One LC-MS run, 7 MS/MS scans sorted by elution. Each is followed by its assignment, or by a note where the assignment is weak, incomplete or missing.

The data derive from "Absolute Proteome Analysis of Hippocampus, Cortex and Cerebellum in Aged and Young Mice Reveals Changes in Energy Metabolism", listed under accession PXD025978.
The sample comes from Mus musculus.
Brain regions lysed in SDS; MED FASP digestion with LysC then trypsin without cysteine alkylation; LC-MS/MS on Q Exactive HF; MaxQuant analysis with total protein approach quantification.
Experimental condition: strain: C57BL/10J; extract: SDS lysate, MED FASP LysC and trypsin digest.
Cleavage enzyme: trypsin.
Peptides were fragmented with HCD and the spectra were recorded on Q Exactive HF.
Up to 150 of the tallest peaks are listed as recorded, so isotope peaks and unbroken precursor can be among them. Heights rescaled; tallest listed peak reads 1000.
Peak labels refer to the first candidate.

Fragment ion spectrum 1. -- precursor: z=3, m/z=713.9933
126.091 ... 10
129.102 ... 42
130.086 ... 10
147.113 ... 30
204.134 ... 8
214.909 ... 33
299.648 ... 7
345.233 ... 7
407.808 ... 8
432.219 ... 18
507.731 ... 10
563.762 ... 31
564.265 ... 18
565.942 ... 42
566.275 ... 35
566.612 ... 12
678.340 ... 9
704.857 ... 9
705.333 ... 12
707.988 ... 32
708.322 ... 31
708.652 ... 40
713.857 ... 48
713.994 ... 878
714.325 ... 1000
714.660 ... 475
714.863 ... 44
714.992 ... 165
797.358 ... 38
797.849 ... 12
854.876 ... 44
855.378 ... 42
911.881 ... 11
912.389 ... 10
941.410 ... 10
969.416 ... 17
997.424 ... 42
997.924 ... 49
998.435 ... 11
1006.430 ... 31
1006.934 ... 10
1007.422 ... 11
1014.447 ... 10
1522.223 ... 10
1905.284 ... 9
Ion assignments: y1-H2O at 129.102 | y1-NH3 at 130.086 | y1 at 147.113 | y2 at 204.134 | y6 at 432.219 | y12^2 at 507.731 | b10^2 at 563.762 | b10^2 13C at 564.265 | precursor-H2O^3 at 707.988 | precursor-H2O^3 13C at 708.322 | precursor-H2O^3 13C2 at 708.652 | precursor^3 at 713.994 | precursor^3 13C at 714.325 | precursor^3 13C2 at 714.660 | precursor^3 13C3 at 714.992 | b15^2 at 797.358 | b16^2 at 854.876 | b16^2 13C at 855.378 | b21^2 at 997.424 | b21^2 13C at 997.924 | y12 at 1014.447
Best match: (ac)-ASEDNRAPSRPPTGDDGGGGGK (35%)

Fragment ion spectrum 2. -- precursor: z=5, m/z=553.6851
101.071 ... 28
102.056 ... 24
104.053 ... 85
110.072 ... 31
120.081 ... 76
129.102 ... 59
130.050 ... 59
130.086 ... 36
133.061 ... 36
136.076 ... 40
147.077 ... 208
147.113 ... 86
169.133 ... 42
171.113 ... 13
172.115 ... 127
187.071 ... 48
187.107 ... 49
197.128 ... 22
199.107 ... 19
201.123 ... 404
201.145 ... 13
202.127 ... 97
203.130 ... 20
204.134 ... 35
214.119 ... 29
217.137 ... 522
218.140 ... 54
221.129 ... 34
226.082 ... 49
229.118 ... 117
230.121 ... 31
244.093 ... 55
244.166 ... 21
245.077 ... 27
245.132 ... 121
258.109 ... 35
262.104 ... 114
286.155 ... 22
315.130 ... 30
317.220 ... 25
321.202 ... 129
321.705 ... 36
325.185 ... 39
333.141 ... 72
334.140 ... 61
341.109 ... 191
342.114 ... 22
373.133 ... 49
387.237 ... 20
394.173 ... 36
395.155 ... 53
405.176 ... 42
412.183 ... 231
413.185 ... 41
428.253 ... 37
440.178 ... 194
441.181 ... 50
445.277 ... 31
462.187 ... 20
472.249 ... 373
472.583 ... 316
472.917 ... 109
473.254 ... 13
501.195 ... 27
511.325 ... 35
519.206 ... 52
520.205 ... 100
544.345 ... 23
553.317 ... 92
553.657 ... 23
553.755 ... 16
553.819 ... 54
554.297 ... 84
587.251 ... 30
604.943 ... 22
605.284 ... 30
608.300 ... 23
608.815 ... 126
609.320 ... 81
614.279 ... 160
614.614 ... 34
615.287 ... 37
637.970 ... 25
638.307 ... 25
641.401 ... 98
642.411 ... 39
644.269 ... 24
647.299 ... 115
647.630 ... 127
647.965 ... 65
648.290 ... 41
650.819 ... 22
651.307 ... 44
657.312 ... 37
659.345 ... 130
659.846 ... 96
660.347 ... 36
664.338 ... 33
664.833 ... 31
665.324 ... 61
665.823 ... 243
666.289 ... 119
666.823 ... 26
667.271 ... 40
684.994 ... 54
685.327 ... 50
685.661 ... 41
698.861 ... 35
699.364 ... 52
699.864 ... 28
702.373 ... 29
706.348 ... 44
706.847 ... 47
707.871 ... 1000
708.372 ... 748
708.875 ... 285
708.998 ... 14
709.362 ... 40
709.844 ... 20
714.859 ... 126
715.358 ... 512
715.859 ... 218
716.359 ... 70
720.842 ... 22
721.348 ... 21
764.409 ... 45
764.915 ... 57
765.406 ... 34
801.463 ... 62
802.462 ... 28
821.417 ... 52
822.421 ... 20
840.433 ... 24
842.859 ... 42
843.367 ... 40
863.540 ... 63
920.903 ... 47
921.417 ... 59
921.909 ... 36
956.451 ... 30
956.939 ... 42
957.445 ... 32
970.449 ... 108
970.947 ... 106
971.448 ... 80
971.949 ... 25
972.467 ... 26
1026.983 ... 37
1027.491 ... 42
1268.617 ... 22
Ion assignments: Q immonium at 101.071 | E immonium at 102.056 | H immonium at 110.072 | F immonium at 120.081 | y1-H2O at 129.102 | y1-NH3 at 130.086 | Y immonium at 136.076 | y1 at 147.113 | y2-NH3 at 187.107 | y2 at 204.134 | a2 at 221.129 | y3 at 317.220 | y6^2 at 321.202 | y6^2 13C at 321.705 | y4-NH3 at 428.253 | y4 at 445.277 | y5 at 544.345 | b15^3 at 614.279 | b15^3 13C at 614.614 | y6 at 641.401 | y6 13C at 642.411 | b16^3 at 647.299 | b16^3 13C at 647.630 | b16^3 13C2 at 647.965 | b17^3 at 684.994 | b17^3 13C at 685.327 | b17^3 13C2 at 685.661 | b13^2 at 842.859 | b13^2 13C at 843.367 | b15^2 at 920.903 | b16^2 at 970.449 | b16^2 13C at 970.947 | b16^2 13C2 at 971.448 | b16^2 13C3 at 971.949 | b17^2 at 1026.983 | b17^2 13C at 1027.491
Best match: TFDHYCEYRRTPN(deam)GVVLAPVQLGK (75%)

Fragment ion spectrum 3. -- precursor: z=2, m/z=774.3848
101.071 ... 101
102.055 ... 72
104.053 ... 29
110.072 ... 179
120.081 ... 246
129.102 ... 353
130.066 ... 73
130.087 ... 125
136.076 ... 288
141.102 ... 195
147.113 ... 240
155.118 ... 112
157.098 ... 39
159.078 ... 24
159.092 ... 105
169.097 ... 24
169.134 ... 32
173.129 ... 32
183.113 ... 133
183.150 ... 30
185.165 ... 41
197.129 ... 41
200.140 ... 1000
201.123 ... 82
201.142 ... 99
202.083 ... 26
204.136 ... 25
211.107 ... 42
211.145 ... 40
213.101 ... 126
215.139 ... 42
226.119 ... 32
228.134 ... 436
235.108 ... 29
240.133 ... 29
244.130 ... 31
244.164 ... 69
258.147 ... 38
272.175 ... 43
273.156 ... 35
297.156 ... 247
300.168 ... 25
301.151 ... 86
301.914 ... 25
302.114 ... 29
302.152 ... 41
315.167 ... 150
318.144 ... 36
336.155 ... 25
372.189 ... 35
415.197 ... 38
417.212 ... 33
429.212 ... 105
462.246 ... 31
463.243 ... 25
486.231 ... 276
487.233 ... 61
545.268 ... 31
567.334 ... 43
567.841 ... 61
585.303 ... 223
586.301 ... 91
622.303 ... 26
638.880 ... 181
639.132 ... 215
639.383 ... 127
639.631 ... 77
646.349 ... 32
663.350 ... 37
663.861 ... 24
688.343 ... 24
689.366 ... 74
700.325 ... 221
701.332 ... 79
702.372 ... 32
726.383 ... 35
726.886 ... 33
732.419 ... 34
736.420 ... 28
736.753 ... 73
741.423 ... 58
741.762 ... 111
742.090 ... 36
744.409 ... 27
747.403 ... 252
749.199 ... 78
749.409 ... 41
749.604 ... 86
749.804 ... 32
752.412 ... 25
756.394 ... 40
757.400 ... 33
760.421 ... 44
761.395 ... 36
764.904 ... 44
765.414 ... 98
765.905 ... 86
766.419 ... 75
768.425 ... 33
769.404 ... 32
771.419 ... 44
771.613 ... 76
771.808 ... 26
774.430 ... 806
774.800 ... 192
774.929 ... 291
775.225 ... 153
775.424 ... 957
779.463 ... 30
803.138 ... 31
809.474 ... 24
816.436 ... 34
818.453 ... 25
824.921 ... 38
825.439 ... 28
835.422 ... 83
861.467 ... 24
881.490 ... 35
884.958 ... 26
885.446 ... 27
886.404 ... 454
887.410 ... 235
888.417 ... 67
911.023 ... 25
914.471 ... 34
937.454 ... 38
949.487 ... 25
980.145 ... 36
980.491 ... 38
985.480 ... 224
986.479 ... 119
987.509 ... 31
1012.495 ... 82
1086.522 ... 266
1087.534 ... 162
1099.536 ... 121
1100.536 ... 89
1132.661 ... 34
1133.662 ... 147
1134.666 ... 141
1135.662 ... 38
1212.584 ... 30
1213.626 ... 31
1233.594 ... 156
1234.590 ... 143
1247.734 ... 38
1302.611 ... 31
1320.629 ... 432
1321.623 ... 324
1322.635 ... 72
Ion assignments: Q immonium at 101.071 | F immonium at 120.081 | y1-H2O at 129.102 | y1-NH3 at 130.087 | y1 at 147.113 | int VG at 157.098 | W immonium at 159.092 | int IS-CO at 173.129 | int IS-H2O at 183.113 | a2 at 200.140 | int IS at 201.123 | a2 13C at 201.142 | b2-NH3 at 211.107 | y2-H2O at 226.119 | b2 at 228.134 | int SF at 235.108 | y2 at 244.130 | b3-H2O at 297.156 | int WD at 302.114 | b3 at 315.167 | int SFT-H2O at 318.144 | int SFT at 336.155 | y3 at 372.189 | y4 at 429.212 | y5 at 486.231 | y5 13C at 487.233 | b5-H2O at 545.268 | y6 at 585.303 | y6 13C at 586.301 | y7 at 700.325 | y7 13C at 701.332 | y8 at 886.404 | y8 13C at 887.410 | y8 13C2 at 888.417 | y9 at 985.480 | y9 13C at 986.479 | y10 at 1086.522 | y10 13C at 1087.534 | y11 at 1233.594 | y11 13C at 1234.590 | y12-H2O at 1302.611 | y12 at 1320.629 | y12 13C at 1321.623 | y12 13C2 at 1322.635
Best match: NISFTVWDVGGQD(-h2o)K (90%)
Mods: dehydration on D13

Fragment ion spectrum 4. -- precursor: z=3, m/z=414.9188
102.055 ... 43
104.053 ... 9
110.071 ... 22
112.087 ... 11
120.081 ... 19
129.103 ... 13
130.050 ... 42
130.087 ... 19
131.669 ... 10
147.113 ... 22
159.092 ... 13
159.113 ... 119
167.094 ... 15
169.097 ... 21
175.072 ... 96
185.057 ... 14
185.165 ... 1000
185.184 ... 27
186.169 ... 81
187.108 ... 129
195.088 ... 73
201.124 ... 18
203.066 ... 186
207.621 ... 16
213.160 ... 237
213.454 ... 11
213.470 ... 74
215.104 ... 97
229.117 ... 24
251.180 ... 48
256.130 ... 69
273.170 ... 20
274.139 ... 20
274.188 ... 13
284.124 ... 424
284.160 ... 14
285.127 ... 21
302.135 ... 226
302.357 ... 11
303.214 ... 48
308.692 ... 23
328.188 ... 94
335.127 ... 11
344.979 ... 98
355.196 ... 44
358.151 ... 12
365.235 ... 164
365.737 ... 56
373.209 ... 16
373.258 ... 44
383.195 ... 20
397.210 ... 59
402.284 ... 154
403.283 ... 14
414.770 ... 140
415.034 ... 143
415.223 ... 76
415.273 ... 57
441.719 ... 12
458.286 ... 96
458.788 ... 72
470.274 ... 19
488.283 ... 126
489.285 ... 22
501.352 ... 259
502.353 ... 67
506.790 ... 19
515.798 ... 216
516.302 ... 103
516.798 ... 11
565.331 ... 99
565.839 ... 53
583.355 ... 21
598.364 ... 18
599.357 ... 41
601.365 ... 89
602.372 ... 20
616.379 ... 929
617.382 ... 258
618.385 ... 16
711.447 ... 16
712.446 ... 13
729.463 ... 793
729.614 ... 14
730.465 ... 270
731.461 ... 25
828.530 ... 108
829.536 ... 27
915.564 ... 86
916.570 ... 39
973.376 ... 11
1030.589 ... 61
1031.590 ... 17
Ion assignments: R-NH3 immonium at 112.087 | y1-H2O at 129.103 | y1-NH3 at 130.087 | y1 at 147.113 | int SV-CO at 159.113 | int SV-H2O at 169.097 | int DS-CO at 175.072 | int DS-H2O at 185.057 | a2 at 185.165 | a2 13C at 186.169 | int SV at 187.108 | int LD-CO at 201.124 | int DS at 203.066 | b2 at 213.160 | int VD at 215.104 | int LD at 229.117 | y4^2 at 251.180 | int VDS-H2O at 284.124 | int VDS-H2O 13C at 285.127 | int VDS at 302.135 | y2 at 303.214 | y5^2 at 308.692 | b3 at 328.188 | y6^2 at 365.235 | y6^2 13C at 365.737 | b4-H2O at 397.210 | y3 at 402.284 | y8^2 at 458.286 | y8^2 13C at 458.788 | int DVVR at 470.274 | y4 at 501.352 | y4 13C at 502.353 | y9-H2O^2 at 506.790 | y9^2 at 515.798 | y9^2 13C at 516.302 | y10^2 at 565.331 | y5-H2O at 598.364 | y5-NH3 at 599.357 | y5 at 616.379 | y5 13C at 617.382 | y5 13C2 at 618.385 | y6-H2O at 711.447 | y6-H2O 13C at 712.446 | y6 at 729.463 | y6 13C at 730.465 | y7 at 828.530 | y7 13C at 829.536 | y8 at 915.564 | y8 13C at 916.570 | y9 at 1030.589 | y9 13C at 1031.590
Best match: LVDSVLDVVRK (99%)
Mods: none

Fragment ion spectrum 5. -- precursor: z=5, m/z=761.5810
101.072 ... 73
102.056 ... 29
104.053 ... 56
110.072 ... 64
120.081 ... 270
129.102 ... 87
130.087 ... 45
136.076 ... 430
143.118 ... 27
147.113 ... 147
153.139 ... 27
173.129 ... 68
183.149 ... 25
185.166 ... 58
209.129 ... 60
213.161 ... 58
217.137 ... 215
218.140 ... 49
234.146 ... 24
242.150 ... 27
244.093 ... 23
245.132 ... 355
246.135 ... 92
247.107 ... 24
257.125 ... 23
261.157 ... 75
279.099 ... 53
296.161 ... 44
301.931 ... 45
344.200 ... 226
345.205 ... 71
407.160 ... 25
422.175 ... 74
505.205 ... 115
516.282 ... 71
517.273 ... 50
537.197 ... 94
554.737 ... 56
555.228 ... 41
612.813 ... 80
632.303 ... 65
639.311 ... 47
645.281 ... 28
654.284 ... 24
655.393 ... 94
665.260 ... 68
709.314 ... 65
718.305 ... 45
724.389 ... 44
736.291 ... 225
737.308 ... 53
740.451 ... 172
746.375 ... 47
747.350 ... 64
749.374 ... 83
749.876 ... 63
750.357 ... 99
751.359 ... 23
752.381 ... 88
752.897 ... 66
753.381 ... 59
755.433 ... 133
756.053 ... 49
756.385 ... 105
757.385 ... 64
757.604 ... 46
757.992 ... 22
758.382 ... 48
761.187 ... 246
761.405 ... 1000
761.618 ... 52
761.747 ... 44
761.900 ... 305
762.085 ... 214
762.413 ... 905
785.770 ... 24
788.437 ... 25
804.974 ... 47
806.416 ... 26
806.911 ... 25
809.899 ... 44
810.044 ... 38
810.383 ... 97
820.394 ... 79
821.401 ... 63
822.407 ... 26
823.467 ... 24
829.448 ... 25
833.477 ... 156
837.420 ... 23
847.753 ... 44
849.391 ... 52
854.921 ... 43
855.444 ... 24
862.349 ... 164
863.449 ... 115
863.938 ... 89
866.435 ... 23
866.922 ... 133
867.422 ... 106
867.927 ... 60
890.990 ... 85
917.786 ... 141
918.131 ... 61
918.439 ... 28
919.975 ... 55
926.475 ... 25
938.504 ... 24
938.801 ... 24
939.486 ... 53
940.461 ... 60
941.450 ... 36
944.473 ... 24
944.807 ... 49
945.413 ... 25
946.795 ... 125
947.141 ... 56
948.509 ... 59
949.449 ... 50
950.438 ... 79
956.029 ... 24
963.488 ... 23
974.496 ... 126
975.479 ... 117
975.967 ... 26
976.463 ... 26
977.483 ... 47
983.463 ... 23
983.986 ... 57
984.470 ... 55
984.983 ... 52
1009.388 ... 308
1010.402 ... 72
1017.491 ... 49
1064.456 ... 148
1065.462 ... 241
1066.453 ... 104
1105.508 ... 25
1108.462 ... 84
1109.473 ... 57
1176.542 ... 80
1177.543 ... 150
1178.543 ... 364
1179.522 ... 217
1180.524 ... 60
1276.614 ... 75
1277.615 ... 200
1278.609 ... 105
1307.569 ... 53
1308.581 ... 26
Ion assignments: E immonium at 102.056 | H immonium at 110.072 | F immonium at 120.081 | y1-H2O at 129.102 | y1-NH3 at 130.087 | Y immonium at 136.076 | y1 at 147.113 | y2 at 234.146 | y9^2 at 516.282 | y6 at 724.389 | y13^2 at 749.374 | y13^2 13C at 749.876 | b12^2 at 752.381 | b6 at 788.437 | b13^2 at 809.899 | b14^2 at 866.922 | b14^2 13C at 867.422 | b14^2 13C2 at 867.927 | b15^2 at 940.461 | b8 at 974.496
Best match: LRELFEADPERFN(deam)NFSLNLNTNHGHILVDYSK (55%)

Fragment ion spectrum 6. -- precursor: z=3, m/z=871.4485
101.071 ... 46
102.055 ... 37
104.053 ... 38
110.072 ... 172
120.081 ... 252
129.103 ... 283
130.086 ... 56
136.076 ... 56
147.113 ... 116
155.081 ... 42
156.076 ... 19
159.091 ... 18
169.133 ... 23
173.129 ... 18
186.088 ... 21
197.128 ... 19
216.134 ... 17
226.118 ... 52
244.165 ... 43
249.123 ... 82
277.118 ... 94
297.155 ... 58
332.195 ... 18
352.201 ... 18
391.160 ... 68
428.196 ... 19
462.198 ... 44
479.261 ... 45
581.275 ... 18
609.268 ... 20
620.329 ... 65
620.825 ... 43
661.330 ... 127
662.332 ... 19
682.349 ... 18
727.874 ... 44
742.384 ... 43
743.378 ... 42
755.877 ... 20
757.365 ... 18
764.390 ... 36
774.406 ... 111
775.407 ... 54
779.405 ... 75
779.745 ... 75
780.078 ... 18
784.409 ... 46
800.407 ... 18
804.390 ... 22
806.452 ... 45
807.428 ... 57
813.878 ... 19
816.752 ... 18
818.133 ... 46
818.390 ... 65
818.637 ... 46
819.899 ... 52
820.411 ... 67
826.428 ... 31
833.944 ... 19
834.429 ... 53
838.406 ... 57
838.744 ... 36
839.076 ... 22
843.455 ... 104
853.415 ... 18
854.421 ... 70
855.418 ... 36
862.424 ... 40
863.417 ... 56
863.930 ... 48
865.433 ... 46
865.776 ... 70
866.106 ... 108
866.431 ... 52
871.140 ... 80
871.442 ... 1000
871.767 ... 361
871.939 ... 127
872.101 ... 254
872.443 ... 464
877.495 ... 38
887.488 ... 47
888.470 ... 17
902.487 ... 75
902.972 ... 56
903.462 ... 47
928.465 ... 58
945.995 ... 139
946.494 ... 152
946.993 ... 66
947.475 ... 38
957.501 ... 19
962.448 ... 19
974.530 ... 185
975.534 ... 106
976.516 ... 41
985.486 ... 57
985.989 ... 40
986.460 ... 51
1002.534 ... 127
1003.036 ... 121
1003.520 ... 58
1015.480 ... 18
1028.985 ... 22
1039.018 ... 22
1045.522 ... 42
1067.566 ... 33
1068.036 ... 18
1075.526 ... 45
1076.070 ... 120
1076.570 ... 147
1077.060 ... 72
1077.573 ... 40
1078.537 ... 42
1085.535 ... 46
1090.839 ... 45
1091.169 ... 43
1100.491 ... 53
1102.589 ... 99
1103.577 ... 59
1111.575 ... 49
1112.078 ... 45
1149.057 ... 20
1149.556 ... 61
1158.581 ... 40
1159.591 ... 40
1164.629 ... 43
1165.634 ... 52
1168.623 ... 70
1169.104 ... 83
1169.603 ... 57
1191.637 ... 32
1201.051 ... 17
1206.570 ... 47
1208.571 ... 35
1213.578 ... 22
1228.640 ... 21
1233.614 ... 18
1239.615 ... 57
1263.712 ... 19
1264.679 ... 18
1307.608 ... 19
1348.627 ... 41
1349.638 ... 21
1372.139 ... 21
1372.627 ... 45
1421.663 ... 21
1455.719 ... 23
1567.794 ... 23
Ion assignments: Q immonium at 101.071 | E immonium at 102.055 | H immonium at 110.072 | F immonium at 120.081 | int NA at 186.088 | a2 at 249.123 | b2 at 277.118 | int AFL at 332.195 | b3 at 391.160 | b4 at 462.198 | y9-NH3^2 at 479.261 | a5 at 581.275 | b5 at 609.268 | y11^2 at 620.329 | y11^2 13C at 620.825 | y6 at 661.330 | y6 13C at 662.332 | y13^2 at 727.874 | b13^2 at 755.877 | y7 at 774.406 | y7 13C at 775.407 | y21^3 at 779.405 | y21^3 13C at 779.745 | y21^3 13C2 at 780.078 | y14^2 at 784.409 | b14^2 at 819.899 | y15^2 at 833.944 | b15-H2O^2 at 854.421 | b15^2 at 863.417 | precursor-H2O^3 at 865.433 | precursor^3 at 871.442 | y8 at 887.488 | y16^2 at 902.487 | y17^2 at 945.995 | y17^2 13C at 946.494 | y17^2 13C2 at 946.993 | y9-NH3 at 957.501 | y9 at 974.530 | y9 13C at 975.534 | b17^2 at 976.516 | y18^2 at 1002.534 | y18^2 13C at 1003.036 | b9 at 1045.522 | y19-NH3^2 at 1067.566 | y19^2 at 1076.070 | y19^2 13C at 1076.570 | y10 at 1102.589 | y20^2 at 1111.575 | y20^2 13C at 1112.078 | b10 at 1158.581 | y21-H2O^2 at 1159.591 | y21^2 at 1168.623 | y14 at 1567.794
Best match: FENAFLSHVISQHQSLLGNIRSD (99%)
Mods: none

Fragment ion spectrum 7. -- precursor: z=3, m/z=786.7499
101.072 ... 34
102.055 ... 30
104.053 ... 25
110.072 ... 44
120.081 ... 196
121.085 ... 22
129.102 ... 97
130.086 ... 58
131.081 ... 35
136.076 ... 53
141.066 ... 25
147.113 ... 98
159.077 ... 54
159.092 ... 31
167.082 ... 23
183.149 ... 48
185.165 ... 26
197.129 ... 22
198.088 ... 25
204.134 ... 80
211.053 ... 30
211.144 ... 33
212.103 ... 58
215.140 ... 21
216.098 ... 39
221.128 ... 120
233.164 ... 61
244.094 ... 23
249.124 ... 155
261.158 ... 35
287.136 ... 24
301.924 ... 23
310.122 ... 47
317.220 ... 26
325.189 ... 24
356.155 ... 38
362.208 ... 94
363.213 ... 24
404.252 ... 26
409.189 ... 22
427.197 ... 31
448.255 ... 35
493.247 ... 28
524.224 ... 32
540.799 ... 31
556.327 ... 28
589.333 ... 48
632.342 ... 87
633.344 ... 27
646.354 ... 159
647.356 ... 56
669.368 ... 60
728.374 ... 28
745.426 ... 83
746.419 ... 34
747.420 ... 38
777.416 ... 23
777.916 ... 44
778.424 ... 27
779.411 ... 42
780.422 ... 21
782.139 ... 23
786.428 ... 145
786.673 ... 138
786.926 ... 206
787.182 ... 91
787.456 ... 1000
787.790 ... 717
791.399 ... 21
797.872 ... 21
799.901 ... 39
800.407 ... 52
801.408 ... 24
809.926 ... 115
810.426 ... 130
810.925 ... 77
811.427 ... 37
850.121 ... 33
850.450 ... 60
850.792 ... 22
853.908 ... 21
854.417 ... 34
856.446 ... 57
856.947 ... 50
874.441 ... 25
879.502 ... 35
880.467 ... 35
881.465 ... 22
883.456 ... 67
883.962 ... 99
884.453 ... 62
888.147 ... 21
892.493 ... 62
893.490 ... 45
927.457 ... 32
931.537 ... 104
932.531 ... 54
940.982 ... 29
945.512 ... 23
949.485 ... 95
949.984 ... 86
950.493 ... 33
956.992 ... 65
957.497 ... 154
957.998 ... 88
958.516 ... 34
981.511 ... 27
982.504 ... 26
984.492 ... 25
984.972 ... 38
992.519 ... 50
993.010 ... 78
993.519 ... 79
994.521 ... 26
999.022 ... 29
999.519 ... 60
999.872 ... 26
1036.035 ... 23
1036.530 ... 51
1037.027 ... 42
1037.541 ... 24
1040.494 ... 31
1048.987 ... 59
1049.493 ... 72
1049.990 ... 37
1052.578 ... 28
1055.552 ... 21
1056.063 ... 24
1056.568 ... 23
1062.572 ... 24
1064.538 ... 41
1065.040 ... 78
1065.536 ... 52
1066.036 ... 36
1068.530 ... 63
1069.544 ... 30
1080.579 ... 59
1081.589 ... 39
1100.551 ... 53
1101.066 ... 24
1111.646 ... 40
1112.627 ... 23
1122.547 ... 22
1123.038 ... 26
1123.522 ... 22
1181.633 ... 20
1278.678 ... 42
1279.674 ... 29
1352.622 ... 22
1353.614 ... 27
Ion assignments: F immonium at 120.081 | F immonium 13C at 121.085 | y1-H2O at 129.102 | y1-NH3 at 130.086 | y1 at 147.113 | y2 at 204.134 | y4 at 448.255 | b11^2 at 540.799 | y6 at 632.342 | y6 13C at 633.344 | b7 at 669.368 | y7 at 779.411 | y7 13C at 780.422 | b9 at 879.502 | y8 at 880.467 | y8 13C at 881.465 | y9 at 981.511 | b11-H2O at 1062.572 | y10 at 1068.530 | b11 at 1080.579 | b11 13C at 1081.589 | y11 at 1181.633 | y12 at 1278.678 | y12 13C at 1279.674
Best match: TRPGAVSPLNSPLSTTFPSPFGK (90%)
Mods: none
Another precursor seems to contribute: TFLVWINEEDHLRVISMQK (3+, m/z 786.75): b2 at 249.124 | b3 at 362.208 | y4 at 493.247 | b5 at 647.356 | y9 at 1111.646